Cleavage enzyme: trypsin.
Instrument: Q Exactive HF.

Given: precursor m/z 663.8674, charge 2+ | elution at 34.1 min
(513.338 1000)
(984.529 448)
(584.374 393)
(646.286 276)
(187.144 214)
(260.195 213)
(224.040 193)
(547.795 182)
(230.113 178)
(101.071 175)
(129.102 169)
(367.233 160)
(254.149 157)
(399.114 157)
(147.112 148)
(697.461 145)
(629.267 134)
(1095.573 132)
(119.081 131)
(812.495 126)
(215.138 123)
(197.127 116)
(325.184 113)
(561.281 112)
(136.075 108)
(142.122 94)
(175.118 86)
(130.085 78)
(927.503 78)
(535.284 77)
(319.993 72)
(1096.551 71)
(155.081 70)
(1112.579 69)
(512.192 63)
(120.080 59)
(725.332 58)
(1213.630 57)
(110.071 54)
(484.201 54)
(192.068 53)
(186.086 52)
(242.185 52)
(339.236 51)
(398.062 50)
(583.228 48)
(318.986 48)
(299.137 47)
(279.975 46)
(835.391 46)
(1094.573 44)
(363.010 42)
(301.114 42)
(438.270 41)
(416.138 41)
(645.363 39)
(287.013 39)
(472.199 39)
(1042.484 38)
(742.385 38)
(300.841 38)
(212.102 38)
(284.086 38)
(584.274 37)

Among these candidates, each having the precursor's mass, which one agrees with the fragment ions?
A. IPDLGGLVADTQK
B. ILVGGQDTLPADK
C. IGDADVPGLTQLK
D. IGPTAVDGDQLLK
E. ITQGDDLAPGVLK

Option E, ITQGDDLAPGVLK.

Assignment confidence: 0.99
Fragment matches: {"Imm-Q": 101.07, "y1-H2O": 129.10, "y1-NH3": 130.09, "y1": 147.11, "int. PG": 155.08, "int. QG": 186.09, "a2": 187.14, "b2-H2O": 197.13, "int. TQ-H2O": 212.10, "b2": 215.14, "int. TQ": 230.11, "y2-H2O": 242.19, "int. PGV": 254.15, "y2": 260.20, "int. QGD": 301.11, "b3-H2O": 325.18, "int. PGVL": 367.23, "int. QGDD": 416.14, "y5": 513.34, "y11-H2O++": 547.80, "y6": 584.37, "y7": 697.46, "b7-H2O": 725.33, "y8": 812.50, "y9": 927.50, "y10": 984.53, "y11-H2O": 1094.57, "y11-NH3": 1095.57, "y11": 1112.58, "y12": 1213.63}